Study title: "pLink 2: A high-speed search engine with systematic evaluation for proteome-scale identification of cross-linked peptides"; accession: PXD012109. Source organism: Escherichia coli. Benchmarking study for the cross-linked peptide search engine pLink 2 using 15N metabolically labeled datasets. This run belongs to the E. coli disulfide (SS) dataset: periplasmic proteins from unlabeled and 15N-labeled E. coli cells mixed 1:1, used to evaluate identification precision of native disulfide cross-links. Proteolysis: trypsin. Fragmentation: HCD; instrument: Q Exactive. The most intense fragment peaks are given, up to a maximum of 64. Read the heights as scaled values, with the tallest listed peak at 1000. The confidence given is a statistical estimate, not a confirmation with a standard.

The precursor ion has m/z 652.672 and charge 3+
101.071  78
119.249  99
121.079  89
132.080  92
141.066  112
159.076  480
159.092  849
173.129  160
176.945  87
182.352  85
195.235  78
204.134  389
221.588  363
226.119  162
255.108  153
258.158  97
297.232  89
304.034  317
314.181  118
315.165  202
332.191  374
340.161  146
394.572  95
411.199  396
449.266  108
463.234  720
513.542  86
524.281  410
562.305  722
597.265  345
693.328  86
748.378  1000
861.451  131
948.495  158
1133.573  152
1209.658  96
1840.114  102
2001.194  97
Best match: DAPQNAIIGGASLWVMQGK
Match confidence: very strong
Other contenders: none found
Modifications: none | Formula: C86H138N24O26S | Calculated monoisotopic mass: 1954.9935 Da | Intensity explained: 73% | Backbone bonds with an ion: 8 of 18 | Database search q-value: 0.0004 | Source protein: sn-glycerol-3-phosphate-binding periplasmic protein UgpB (ugpB, P0AG81) | Species: Escherichia coli | Neutral mass: 1954.994 Da
Peak annotations: 101.071: immonium Q | 159.076: a2+ | 159.092: immonium W | 204.134: y2+ | 226.119: internal-PQ | 314.181: y3-H2O+ | 315.165: y3-NH3+ | 332.191: y3+ | 340.161: internal-PQN | 411.199: internal-APQN | 463.234: y4+ | 524.281: internal-PQNAI | 562.305: y5+ | 597.265: b6+ | 693.328: b7-NH3+ | 748.378: y6+ | 948.495: y8+ | 1133.573: y11+